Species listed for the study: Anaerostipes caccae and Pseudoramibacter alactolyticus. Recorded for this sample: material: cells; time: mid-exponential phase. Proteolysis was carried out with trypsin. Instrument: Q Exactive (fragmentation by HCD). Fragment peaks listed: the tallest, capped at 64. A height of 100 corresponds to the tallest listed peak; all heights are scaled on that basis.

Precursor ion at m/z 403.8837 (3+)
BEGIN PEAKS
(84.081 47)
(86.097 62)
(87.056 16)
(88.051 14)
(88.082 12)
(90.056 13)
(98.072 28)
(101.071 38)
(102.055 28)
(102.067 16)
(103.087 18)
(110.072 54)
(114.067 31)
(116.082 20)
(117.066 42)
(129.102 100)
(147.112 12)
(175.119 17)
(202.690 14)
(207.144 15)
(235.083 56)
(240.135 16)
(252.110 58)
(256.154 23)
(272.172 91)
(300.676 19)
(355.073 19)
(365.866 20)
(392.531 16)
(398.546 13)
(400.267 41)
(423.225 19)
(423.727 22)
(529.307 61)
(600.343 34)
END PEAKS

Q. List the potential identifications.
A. NHISGTAEKPR [almost certain]

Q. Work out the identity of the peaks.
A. 84.08 is Imm-K-NH3 | 86.10 is Imm-L/I | 87.06 is a1 | 102.06 is Imm-E | 110.07 is Imm-H | 175.12 is y1 | 235.08 is b2-NH3 | 252.11 is b2 | 256.15 is y4-H2O^2 | 272.17 is y2 | 300.68 is y5^2 | 365.87 is y10^3 | 400.27 is y3 | 423.23 is y8^2 | 529.31 is y4 | 600.34 is y5